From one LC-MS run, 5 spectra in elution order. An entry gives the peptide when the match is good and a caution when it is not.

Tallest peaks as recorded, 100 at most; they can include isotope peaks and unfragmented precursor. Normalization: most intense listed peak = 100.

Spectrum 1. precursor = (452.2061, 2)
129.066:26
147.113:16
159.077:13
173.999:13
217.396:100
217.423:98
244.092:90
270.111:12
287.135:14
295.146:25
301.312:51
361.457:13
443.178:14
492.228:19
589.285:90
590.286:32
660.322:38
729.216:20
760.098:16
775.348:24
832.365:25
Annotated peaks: 129.066 = b2, 147.113 = y1, 244.092 = b3, 295.146 = y5^2, 443.178 = PSEE internal, 492.228 = y4, 589.285 = y5, 590.286 = y5 isotope, 660.322 = y6, 775.348 = y7, 832.365 = y8
ID: AGDAPSEEK
Posterior probability: 99%
Intensity explained: 53%
Neutral mass: 902.398 Da
Order not shown by the fragments: S6-E8

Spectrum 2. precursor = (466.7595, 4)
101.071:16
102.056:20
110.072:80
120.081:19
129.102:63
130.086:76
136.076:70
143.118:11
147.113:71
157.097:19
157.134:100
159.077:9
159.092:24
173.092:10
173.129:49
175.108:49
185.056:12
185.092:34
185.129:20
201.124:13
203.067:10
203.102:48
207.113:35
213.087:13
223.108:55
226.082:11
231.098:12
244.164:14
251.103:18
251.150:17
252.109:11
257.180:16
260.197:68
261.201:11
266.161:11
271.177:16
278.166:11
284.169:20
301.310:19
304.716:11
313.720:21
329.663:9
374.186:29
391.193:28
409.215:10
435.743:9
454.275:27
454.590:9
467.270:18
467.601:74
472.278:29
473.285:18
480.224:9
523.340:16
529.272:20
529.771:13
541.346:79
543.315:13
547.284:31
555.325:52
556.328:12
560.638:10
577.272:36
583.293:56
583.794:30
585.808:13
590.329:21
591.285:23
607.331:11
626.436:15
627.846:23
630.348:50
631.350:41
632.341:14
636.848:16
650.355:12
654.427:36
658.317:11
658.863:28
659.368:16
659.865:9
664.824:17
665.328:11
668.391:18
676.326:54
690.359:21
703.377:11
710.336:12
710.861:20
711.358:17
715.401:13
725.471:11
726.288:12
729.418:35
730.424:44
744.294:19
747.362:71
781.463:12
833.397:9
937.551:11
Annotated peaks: 101.071 = imm Q, 110.072 = imm H, 129.102 = y1-H2O, 130.086 = y1-NH3, 136.076 = imm Y, 147.113 = y1, 157.134 = a2, 185.129 = b2, 244.164 = a3, 260.197 = y2, 261.201 = y2 isotope, 266.161 = y4^2, 560.638 = y14^3, 590.329 = y10^2, 650.355 = y11-NH3^2, 658.863 = y11^2, 659.368 = y11^2 isotope, 659.865 = y11^2 2nd isotope, 668.391 = y5, 715.401 = y12^2, 781.463 = y6, 937.551 = y8
ID: ALSYLHNQGVIHRDIK
Posterior probability: 99%
Intensity explained: 29%
Neutral mass: 1863.009 Da
Order not shown by the fragments: A1-L2, S3-Y4, N7-Q8, G9-V10, R13-D14
Looks chimeric with: GIRLTIAEERDK [z=3] - 541.346 = b5, 547.284 = y4, 654.427 = b6, 676.326 = y5, 725.471 = b7, 747.362 = y6

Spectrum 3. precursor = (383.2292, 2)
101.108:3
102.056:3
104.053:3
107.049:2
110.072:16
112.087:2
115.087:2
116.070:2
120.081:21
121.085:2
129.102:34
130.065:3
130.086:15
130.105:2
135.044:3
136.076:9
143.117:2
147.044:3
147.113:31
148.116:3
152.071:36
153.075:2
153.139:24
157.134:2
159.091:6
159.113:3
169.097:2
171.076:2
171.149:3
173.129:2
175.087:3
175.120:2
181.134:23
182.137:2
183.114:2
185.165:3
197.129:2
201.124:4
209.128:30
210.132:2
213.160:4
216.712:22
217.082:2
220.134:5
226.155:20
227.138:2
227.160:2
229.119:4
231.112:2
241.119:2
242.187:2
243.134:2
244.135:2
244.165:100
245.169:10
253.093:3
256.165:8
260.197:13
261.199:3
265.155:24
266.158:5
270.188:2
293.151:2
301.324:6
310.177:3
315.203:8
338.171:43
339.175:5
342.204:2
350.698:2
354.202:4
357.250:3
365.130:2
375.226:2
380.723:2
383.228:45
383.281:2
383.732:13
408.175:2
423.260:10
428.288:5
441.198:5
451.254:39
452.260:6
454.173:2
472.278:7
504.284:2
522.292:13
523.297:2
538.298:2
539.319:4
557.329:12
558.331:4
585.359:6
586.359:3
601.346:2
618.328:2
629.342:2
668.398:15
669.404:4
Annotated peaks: 101.108 = imm K, 102.056 = imm E, 129.102 = y1-H2O, 130.086 = y1-NH3, 130.105 = y1-H2O isotope, 147.113 = y1, 148.116 = y1 isotope, 197.129 = b2, 226.155 = y2-H2O, 227.138 = y2-NH3, 227.160 = y2-H2O isotope, 244.165 = y2, 245.169 = y2 isotope, 383.228 = precursor^2, 383.732 = precursor^2 isotope, 423.260 = y4-NH3, 504.284 = b5-H2O, 522.292 = b5, 523.297 = b5 isotope, 601.346 = b6-H2O
ID: VPEVPPK
Posterior probability: 30%
Neutral mass: 764.444 Da

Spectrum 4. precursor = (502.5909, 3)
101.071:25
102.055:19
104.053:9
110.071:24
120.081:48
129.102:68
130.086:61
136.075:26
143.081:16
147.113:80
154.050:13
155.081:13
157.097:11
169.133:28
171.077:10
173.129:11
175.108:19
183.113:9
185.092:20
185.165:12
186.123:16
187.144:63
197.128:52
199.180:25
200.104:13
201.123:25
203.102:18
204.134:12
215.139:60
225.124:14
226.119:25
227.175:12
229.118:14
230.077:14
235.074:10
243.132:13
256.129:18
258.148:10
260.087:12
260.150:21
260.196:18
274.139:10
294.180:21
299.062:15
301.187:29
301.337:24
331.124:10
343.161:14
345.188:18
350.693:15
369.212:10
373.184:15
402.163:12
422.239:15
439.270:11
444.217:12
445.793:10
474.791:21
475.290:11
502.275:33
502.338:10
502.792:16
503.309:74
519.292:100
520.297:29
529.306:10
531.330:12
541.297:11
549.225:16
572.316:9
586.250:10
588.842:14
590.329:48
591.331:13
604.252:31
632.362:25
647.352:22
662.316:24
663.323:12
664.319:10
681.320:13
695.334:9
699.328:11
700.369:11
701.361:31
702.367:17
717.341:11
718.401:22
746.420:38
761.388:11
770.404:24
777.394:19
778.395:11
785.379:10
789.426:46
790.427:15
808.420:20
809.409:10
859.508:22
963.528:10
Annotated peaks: 101.071 = imm Q, 120.081 = imm F, 129.102 = y1-H2O, 130.086 = y1-NH3, 147.113 = y1, 175.108 = a2, 183.113 = y3^2, 185.092 = b2-H2O, 203.102 = b2, 226.119 = APG internal, 256.129 = b3-H2O, 260.087 = SGD internal, 260.150 = y5^2, 274.139 = b3, 294.180 = y2, 331.124 = ASGD internal, 373.184 = PGAF internal, 422.239 = y4, 519.292 = y5, 520.297 = y5 isotope, 586.250 = b7-H2O, 590.329 = y6, 591.331 = y6 isotope, 604.252 = b7, 699.328 = b8-H2O, 701.361 = y7-NH3, 702.367 = y7-NH3 isotope, 717.341 = b8, 789.426 = y8, 790.427 = y8 isotope
ID: TTAASGDLAQAPGAFK
Posterior probability: 99%
Intensity explained: 40%
Neutral mass: 1504.751 Da
Order not shown by the fragments: A4-D7, A9-Q10

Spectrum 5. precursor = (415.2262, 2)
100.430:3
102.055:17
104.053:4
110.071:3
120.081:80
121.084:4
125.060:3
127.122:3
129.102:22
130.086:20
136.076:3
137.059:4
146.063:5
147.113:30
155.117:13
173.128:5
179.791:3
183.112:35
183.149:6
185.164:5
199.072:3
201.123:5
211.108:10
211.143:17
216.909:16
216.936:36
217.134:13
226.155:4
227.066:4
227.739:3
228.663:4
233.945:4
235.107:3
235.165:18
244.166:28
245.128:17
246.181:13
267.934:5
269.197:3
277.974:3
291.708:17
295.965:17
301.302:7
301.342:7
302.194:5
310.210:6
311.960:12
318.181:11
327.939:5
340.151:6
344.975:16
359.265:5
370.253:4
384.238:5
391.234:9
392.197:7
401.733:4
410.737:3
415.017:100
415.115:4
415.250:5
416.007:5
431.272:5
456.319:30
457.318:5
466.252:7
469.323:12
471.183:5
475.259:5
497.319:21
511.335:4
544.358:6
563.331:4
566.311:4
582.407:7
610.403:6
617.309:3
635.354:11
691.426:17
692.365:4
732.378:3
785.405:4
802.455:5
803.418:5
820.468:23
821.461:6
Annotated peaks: 120.081 = imm F, 121.084 = imm F isotope, 129.102 = y1-H2O, 130.086 = y1-NH3, 147.113 = y1, 199.072 = a2, 227.066 = b2, 228.663 = y4^2, 246.181 = y2, 302.194 = y5^2, 310.210 = PLV internal, 359.265 = y3, 456.319 = y4, 457.318 = y4 isotope, 471.183 = b4
ID: [-17.0265]-QDFPLVK
Posterior probability: 98%
Intensity explained: 25%
Neutral mass: 828.438 Da
Order not shown by the fragments: Q1-D2
Looks chimeric with: VGRAILPFFPK [z=3] - 244.166 = y2, 391.234 = y3, 497.319 = b5, 610.403 = b6, 635.354 = y5

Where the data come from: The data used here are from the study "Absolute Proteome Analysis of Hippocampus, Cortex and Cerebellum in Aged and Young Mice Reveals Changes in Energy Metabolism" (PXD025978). Origin (species): Mus musculus. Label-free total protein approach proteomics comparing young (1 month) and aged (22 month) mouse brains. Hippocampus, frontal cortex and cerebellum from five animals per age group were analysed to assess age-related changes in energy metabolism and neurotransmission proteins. Sample conditions: strain: C57BL/10J; extract: SDS lysate, MED FASP LysC and trypsin digest. Cleaved with trypsin. Acquisition details: instrument Q Exactive HF, fragmentation HCD.